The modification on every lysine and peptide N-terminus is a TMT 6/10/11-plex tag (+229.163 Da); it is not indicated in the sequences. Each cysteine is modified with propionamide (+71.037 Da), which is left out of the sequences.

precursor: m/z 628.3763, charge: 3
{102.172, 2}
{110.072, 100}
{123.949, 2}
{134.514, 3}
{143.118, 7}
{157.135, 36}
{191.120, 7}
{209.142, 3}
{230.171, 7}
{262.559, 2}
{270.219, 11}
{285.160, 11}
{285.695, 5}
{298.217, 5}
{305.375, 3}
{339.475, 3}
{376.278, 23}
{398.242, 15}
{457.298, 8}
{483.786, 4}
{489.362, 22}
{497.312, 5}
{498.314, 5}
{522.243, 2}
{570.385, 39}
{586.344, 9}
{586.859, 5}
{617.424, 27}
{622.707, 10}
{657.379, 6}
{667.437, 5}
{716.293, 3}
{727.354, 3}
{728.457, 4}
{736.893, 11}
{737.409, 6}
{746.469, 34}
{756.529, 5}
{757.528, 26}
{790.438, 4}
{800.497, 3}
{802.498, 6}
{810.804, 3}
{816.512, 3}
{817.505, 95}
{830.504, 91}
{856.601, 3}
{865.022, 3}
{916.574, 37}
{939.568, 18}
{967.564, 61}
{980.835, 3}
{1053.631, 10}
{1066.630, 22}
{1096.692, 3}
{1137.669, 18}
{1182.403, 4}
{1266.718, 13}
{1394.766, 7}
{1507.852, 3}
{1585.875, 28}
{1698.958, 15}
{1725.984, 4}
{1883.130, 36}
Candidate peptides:
1. NIIPYHVAEQLK (99%)
Mods: only the fixed ones
Chemical formula: C82[13C]8H145N19[15N]2O22
Precursor error: -0.6 ppm
Bond coverage: 10 of 11
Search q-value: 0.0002
Protein: Adenylate cyclase type 9 (Adcy9, P51830)
Taxon: Mus musculus
Residues whose order the peaks leave open: N1-I2
Peak labels:
* 110.072 = H immonium
* 230.171 = cleaved tag
* 376.278 = y1
* 457.298 = b2
* 489.362 = y2
* 570.385 = b3
* 617.424 = y3
* 622.707 = prec-NH3³⁺
* 657.379 = y9²⁺
* 667.437 = b4
* 728.457 = y4-H2O
* 746.469 = y4
* 817.505 = y5
* 830.504 = b5
* 916.574 = y6
* 939.568 = a6
* 967.564 = b6
* 1053.631 = y7
* 1066.630 = b7
* 1137.669 = b8
* 1266.718 = b9
* 1394.766 = b10
* 1507.852 = b11
* 1883.130 = prec

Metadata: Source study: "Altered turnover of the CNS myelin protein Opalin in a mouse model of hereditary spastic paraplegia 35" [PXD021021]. The specimen is from Mus musculus. Recorded for this sample: material: brain myelin; mixed conditions: wild type and FA2H knockout at 6, 13 and 17 months. Proteins were digested with trypsin. MS instrument: LTQ Orbitrap Velos. Fragments with a clear isotope pattern were recalculated as singly charged ions.